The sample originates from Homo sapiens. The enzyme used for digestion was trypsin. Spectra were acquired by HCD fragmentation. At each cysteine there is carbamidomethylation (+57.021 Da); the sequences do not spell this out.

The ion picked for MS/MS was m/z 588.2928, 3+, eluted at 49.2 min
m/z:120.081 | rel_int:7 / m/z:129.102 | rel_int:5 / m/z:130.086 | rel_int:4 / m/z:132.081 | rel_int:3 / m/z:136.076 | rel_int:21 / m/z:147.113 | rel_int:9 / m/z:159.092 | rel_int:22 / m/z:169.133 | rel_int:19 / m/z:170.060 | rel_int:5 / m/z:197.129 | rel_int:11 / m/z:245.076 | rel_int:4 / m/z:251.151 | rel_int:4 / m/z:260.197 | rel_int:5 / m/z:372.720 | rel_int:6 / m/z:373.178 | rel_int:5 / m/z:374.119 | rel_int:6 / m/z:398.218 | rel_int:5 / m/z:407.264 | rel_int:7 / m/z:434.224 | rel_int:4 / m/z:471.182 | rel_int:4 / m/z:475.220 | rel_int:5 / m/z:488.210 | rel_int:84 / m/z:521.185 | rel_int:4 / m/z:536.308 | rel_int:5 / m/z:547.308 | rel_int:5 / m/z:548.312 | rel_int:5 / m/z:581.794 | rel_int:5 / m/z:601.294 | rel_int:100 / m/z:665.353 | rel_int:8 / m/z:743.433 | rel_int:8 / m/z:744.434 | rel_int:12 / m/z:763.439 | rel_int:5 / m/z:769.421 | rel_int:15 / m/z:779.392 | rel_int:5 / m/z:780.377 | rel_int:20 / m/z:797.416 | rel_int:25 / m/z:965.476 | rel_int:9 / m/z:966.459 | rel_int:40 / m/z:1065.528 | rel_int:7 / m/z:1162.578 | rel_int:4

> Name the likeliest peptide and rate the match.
{"RTDDIPVWDQ[+0.9840]EFLK": "confident, 99%"}

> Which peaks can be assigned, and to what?
120.081 immonium F | 129.102 y1-H2O | 130.086 y1-NH3 | 147.113 y1 | 159.092 immonium W | 169.133 internal PV-CO | 197.129 internal PV | 245.076 internal DQ[+0.9840] | 260.197 y2 | 374.119 internal DQ[+0.9840]E | 407.264 y3 | 471.182 b4-NH3 | 475.220 y7-NH3^2+ | 488.210 b4 | 521.185 internal DQ[+0.9840]EF | 536.308 y4 | 581.794 y9^2+ | 601.294 b5 | 665.353 y5 | 769.421 a7 | 780.377 y6 | 797.416 b7 | 965.476 b8-H2O | 966.459 y7 | 1065.528 y8 | 1162.578 y9

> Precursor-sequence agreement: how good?
The expected m/z is 588.2931, making the error -0.5 ppm.

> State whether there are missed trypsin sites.
The chain stayed uncut after R1, which makes 1.

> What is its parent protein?
S-phase kinase-associated protein 1 (SKP1, P63208), residues 81 to 94.

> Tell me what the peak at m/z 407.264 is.
The ion y3 accounts for m/z 407.264: the last 3 residues (FLK), charge 1+.